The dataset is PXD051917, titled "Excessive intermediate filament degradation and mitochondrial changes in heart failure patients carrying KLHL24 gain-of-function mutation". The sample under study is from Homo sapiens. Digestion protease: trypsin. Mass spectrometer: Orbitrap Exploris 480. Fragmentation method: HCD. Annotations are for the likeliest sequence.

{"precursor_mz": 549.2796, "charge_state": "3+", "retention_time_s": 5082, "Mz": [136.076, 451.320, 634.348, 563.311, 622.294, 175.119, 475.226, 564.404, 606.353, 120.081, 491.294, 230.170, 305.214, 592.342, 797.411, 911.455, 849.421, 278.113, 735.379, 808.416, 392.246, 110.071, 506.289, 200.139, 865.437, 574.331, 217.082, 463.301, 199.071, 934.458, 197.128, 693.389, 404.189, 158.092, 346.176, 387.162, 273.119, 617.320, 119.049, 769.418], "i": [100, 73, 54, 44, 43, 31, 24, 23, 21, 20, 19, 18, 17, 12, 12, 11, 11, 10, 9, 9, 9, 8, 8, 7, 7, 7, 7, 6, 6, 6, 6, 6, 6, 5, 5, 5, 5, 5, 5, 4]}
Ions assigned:
  175.119 y1 +R
  404.189 y3 +ND
  475.226 y4 +A
  622.294 y5 +F
  735.379 y6 +I
  849.421 y7 +N
  392.246 b1 +(tmtpro)-S
  506.289 b2 +N
  563.311 b3 +G
  634.348 b4 +A
  797.411 b5 +Y
  911.455 b6 +N
  158.092 y1-NH3
  273.119 y2-NH3
  387.162 y3-NH3
  617.320 b4-NH3
  606.353 a4
  769.418 a5
  278.113 internal YN
  120.081 F immonium
  136.076 Y immonium
  305.214 whole tag
Assignment: (tmtpro)-SNGAYNIFANDR (0.99)
Modifications: a TMTpro tag on the N-terminus
Formula: C65[13C]7H109N19[15N]2O23
Theoretical neutral mass: 1644.8181 Da
Error: -0.7 ppm
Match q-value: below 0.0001
Source protein: Nidogen-1 (NID1, P14543)
Position in protein: 232-243
Species: Homo sapiens
Precursor neutral mass: 1644.817 Da
Order taken from the database: N10-D11